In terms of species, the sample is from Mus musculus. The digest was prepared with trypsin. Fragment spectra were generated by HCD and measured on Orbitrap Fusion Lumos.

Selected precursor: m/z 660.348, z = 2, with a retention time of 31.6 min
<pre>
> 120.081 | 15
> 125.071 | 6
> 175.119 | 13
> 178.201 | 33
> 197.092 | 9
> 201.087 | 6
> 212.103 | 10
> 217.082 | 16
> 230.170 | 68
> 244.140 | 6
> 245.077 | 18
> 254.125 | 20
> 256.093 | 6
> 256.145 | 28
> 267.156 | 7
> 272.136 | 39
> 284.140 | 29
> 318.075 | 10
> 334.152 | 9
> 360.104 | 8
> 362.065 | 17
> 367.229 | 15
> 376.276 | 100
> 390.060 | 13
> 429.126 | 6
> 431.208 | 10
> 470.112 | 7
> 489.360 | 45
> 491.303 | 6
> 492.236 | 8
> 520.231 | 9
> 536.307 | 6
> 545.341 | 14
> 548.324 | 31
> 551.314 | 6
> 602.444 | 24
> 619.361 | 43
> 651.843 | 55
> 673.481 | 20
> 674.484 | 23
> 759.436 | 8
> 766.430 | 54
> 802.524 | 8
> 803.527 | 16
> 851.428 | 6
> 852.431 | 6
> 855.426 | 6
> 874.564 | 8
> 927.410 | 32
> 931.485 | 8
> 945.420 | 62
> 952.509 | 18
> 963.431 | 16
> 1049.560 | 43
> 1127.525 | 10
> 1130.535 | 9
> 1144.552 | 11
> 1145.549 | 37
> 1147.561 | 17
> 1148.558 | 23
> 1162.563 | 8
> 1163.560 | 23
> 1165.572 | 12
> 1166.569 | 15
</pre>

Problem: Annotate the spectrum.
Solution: y1 +K[TMT6plex] 376.276, y2 +L 489.360, y3 +L 602.444, y4 +A 673.481, y5 +E 802.524, b2 +DE 245.077, b3 +D 360.104, b4-H2O 429.126, a2 217.082, tag ion 230.170

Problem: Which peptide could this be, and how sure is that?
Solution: DEDSAEALLK[TMT6plex] (0.99)

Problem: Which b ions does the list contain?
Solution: b2 and b3.

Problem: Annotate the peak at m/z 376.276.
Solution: The annotation at m/z 376.276 is y1, which stands for the last residue (K), charge 1+.